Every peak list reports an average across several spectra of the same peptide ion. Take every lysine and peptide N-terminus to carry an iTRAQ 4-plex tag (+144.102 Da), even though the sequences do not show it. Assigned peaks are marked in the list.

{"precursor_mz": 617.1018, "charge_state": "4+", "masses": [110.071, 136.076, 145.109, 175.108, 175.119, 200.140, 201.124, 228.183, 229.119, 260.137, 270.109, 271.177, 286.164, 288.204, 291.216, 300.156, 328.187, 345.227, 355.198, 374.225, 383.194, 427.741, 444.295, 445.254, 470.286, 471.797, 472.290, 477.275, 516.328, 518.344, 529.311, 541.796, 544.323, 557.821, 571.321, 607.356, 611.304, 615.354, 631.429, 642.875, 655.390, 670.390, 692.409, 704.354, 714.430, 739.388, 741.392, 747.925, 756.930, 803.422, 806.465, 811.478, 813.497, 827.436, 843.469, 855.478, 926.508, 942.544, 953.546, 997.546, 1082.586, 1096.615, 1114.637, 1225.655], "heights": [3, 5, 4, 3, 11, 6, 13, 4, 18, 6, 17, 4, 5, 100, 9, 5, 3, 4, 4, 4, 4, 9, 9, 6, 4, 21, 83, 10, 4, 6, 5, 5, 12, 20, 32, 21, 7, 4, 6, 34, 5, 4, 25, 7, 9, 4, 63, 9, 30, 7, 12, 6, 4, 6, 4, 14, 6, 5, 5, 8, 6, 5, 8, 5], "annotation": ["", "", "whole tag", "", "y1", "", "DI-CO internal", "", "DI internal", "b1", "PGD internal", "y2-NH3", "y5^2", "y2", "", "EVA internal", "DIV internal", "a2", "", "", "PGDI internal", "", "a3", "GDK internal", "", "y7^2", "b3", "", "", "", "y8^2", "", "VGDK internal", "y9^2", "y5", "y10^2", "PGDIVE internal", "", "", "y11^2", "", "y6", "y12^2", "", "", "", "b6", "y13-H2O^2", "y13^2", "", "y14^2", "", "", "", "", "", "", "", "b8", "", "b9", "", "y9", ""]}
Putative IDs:
#1 DIVPGDIVEVAVGDKVPADIR | near certain, 99%
PTMs: only the fixed ones
Formula: C104[13C]6H185N27[15N]2O34
Theoretical neutral mass: 2464.3781 Da
Share of listed intensity explained: 77%

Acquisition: Sample origin: Plasmodium falciparum. For these spectra the fragmentation method was HCD.